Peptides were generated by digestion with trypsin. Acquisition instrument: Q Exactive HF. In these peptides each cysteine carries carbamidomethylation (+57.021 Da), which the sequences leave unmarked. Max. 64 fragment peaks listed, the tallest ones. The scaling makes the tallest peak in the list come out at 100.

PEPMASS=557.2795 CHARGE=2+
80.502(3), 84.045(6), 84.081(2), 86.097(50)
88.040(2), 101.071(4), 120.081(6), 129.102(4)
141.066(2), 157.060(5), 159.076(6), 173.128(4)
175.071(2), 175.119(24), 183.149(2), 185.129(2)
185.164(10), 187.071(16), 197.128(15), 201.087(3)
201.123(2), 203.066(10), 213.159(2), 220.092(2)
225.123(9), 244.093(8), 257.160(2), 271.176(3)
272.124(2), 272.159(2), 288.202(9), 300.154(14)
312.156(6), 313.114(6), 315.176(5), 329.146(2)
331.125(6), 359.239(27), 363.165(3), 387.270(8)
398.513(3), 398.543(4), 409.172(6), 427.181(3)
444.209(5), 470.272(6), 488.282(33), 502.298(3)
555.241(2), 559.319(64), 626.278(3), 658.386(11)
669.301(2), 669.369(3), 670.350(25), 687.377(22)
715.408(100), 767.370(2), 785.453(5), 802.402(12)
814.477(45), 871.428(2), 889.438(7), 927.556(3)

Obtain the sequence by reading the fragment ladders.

The precursor ion at m/z 557.2795 carries charge 2+, so its neutral mass is 1112.544 Da.

With water plus a proton (19.018) as the starting point, the y ladder from the C-terminus reads:
y1 175.119: +156.101 = R
y2 288.202: +113.083 = L/I
y3 359.239: +71.037 = A
y4 488.282: +129.043 = E
y5 559.319: +71.037 = A
y6 687.377: +128.058 = Q
y7 802.402: +115.025 = D
y8 889.438: +87.036 = S
Delta mass, final y ion to intact peptide (MH+): 224.11 = a gap of unknown composition

The b ladder begins at 1.007 (a proton) and is read from the N-terminus:
b ion 225.123: +224.116 = a gap of unknown composition
b ion 312.156: +87.033 = S
b ion 427.181: +115.025 = D
b ion 555.241: +128.060 = Q
b ion 626.278: +71.037 = A

These singly charged ions give only part of the sequence: (224.116 Da)SDQAEALR. Each L may be isoleucine.

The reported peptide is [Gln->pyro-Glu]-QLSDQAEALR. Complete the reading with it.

The gap of 224.116 is [Gln->pyro-Glu]-QL, calculated 224.116.
Whole peptide: calculated 1112.546 Da, measured 1112.544.

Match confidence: 99%
Peak assignments: a1 84.05 | Imm-L/I 86.10 | Imm-D 88.04 | Imm-Q 101.07 | LS-CO internal 173.13 | SD-CO internal 175.07 | y1 175.12 | AL internal 185.13 | a2 197.13 | AE internal 201.09 | LS internal 201.12 | SD internal 203.07 | b2 225.12 | DQ internal 244.09 | y2-NH3 271.18 | AEA internal 272.12 | y2 288.20 | b3 312.16 | SDQ-H2O internal 313.11 | QAE internal 329.15 | SDQ internal 331.13 | y3 359.24 | b4-H2O 409.17 | b4 427.18 | LSDQ internal 444.21 | y4-H2O 470.27 | y4 488.28 | b5 555.24 | y5 559.32 | b6 626.28 | y6-H2O 669.37 | y6-NH3 670.35 | y6 687.38 | y7 802.40 | y8-H2O 871.43 | y8 889.44
Likely interfering peptide: GELVGGVDIVR (2+), giving b2 187.07 | b3 300.15 | y3 387.27 | y4 502.30 | y6 658.39 | y7 715.41 | y8 814.48 | y9 927.56